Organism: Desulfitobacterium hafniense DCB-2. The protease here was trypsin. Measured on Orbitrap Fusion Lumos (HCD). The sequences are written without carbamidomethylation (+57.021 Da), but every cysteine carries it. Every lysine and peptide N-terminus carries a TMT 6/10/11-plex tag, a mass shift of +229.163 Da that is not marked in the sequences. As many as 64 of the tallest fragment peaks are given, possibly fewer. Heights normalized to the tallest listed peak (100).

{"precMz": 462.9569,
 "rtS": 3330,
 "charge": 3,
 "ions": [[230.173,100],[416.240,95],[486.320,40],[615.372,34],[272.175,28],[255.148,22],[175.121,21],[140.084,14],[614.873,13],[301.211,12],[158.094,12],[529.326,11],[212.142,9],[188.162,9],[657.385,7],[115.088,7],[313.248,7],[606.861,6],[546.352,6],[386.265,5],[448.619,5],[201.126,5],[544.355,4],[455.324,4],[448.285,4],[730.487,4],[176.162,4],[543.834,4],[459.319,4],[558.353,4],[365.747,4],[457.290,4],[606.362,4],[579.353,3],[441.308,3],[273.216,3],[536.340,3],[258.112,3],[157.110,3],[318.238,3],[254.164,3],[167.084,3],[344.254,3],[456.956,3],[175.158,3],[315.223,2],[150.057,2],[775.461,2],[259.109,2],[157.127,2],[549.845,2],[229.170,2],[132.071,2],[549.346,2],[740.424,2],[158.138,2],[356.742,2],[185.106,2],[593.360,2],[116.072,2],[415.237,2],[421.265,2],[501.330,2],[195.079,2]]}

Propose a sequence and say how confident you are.
ADLQTKPR
Posterior probability: 99%

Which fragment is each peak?
y1 175.121, y2 272.175, y3^2 315.223, y4 730.487, y4^2 365.747, y6^2 486.320, y7^2 543.834, b1 301.211, b2 416.240, b3 529.326, b4 657.385, b6^2 558.353, y1-H2O 157.110, y1-NH3 158.094, y2-H2O 254.164, y2-NH3 255.148, y4-H2O^2 356.742, y5-NH3^2 421.265, b5-H2O 740.424, b6-H2O^2 549.346, a1 273.216, a3 501.330, parent-H2O^3 456.956, int TK-H2O 441.308, int KP 455.324, int TK 459.319, tag ion 230.173, parent-H2O^3 iso1 457.290, b6-H2O^2 iso1 549.845

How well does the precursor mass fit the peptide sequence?
The calculated m/z equals 462.9538; accordingly, the error equals +6.6 ppm.

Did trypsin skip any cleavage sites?
No, none.